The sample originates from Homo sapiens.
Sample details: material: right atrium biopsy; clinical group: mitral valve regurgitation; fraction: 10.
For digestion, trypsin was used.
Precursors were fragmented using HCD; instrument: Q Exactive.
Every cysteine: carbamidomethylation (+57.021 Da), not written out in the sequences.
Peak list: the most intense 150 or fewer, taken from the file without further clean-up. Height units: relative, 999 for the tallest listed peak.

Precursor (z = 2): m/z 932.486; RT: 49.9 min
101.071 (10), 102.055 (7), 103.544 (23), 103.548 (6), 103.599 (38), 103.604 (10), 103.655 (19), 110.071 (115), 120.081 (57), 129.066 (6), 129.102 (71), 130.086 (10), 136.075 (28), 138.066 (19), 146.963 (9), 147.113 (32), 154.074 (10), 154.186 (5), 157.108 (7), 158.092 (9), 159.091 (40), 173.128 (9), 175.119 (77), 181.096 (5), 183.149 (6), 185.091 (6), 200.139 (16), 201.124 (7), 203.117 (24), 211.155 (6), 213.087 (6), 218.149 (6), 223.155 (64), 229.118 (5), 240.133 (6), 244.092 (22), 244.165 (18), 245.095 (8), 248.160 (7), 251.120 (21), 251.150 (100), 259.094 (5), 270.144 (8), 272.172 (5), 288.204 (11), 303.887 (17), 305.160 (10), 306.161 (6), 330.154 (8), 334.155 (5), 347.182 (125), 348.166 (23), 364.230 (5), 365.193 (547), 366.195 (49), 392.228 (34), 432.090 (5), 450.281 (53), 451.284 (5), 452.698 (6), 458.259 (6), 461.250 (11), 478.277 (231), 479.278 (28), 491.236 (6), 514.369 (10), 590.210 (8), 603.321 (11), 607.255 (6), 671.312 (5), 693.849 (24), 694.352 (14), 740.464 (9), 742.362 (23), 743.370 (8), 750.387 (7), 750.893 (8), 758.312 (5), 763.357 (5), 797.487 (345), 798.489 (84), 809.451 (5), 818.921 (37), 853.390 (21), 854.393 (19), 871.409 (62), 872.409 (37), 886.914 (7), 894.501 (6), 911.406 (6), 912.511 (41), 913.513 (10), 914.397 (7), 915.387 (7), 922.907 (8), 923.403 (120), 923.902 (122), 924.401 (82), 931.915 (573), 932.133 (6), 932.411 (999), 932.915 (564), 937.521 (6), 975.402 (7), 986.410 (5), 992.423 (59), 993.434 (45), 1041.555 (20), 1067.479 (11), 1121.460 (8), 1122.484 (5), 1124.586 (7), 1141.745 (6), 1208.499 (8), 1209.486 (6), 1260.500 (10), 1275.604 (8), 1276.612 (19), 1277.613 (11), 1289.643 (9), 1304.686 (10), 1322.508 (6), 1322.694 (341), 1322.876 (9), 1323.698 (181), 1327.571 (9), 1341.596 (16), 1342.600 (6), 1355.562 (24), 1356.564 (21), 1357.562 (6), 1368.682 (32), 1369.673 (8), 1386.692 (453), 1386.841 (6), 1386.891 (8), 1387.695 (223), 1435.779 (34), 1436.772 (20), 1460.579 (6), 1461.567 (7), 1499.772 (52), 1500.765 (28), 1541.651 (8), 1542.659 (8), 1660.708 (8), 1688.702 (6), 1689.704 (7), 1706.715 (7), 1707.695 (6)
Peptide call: NLHIPTM[+15.9949]EN[+0.9840]GPELILR
Match probability: 99%
Formula: C81H134N22O26S | Calculated mass: 1862.9560 Da | Intensity explained: 48%
Fragment ions: 102.06 = imm E; 110.07 = imm H; 157.11 = y1-18; 158.09 = y1-17; 175.12 = y1; 200.14 = a2; 223.16 = LH-28 internal; 251.15 = LH internal; 288.20 = y2; 347.18 = b3-18; 348.17 = b3-17; 365.19 = b3; 366.20 = b3 iso1; 450.28 = a4; 451.28 = a4 iso1; 461.25 = b4-17; 478.28 = b4; 479.28 = b4 iso1; 514.37 = y4; 590.21 = PTM[+15.9949]EN[+0.9840] internal; 693.85 = y12(2+); 694.35 = y12(2+) iso1; 740.46 = y6; 750.39 = y13(2+); 750.89 = y13(2+) iso1; 797.49 = y7; 798.49 = y7 iso1; 818.92 = y14(2+); 894.50 = y8-18; 912.51 = y8; 913.51 = y8 iso1; 1041.56 = y9; 1067.48 = b9; 1124.59 = y10-64; 1289.64 = y11; 1322.69 = y12-64; 1323.70 = y12-64 iso1; 1368.68 = y12-18; 1369.67 = y12-18 iso1; 1386.69 = y12; 1387.70 = y12 iso1; 1435.78 = y13-64; 1436.77 = y13-64 iso1; 1499.77 = y13; 1500.77 = y13 iso1